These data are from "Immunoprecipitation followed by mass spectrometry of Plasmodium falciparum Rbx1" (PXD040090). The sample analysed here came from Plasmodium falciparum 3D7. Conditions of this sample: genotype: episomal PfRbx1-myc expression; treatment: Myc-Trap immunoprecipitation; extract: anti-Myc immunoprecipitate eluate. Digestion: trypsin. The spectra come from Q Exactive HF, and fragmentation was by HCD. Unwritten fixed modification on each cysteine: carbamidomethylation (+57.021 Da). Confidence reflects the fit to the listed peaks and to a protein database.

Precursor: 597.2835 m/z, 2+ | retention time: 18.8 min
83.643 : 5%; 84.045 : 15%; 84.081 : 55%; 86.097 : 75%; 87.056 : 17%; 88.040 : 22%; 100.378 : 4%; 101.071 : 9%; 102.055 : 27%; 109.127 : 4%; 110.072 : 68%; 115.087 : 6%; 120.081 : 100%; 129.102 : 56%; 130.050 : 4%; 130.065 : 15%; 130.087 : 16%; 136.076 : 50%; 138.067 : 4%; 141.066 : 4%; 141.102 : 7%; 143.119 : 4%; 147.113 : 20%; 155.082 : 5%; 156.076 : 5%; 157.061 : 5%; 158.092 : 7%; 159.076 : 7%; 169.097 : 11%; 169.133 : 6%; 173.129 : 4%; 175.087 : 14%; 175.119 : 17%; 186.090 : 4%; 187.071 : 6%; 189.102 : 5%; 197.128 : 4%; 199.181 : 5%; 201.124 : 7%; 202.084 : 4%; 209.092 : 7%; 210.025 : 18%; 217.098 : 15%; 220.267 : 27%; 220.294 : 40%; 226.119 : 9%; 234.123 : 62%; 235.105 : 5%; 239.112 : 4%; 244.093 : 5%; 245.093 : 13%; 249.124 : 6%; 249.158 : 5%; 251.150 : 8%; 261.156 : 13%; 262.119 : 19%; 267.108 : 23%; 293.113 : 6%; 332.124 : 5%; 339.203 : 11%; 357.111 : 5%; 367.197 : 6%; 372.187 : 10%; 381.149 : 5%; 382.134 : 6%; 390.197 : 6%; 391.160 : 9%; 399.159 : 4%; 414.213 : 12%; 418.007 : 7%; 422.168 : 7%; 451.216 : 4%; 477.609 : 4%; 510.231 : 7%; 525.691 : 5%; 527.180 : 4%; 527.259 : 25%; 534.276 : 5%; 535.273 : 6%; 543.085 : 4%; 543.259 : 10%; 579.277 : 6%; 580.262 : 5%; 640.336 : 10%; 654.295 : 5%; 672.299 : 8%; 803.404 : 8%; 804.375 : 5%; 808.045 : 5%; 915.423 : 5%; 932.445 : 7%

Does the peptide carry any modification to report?
No modifications to list.

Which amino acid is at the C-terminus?
The residue is lysine (K).

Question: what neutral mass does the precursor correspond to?
1192.552 Da, where the mass equals 2 times (m/z − 1.00728).

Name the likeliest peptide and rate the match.
NFEYLHENK, probability 99%

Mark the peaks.
120.081 imm(F); 86.097 imm(L/I); 110.072 imm(H); 234.123 a2; 129.102 y1-H2O; 84.081 imm(K-NH3); 136.076 imm(Y); 102.055 imm(E); 527.259 y4; 267.108 int HE; 147.113 y1; 262.119 b2; 87.056 a1; 130.087 y1-NH3; 84.045 imm(E-H2O); 261.156 y2; 245.093 b2-NH3; 414.213 int YLH; 543.259 int EYLH; 372.187 y3-H2O; 640.336 y5; 391.160 b3; 803.404 y6; 251.150 int LH; 932.445 y7; 510.231 y4-NH3; 390.197 y3; 293.113 int EY; 381.149 int HEN; 244.093 int EN; 915.423 y7-NH3; 804.375 b6; 239.112 int HE-CO

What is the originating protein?
Erythrocyte membrane-associated antigen (PF3D7_0703500, Q8IC35), residues 1552 to 1560.

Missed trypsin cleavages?
It has none.

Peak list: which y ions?
y1, y2, y3, y4, y5, y6 and y7.

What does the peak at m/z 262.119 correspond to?
The identity of the m/z 262.119 peak is b2: the first 2 residues (NF), charge 1+.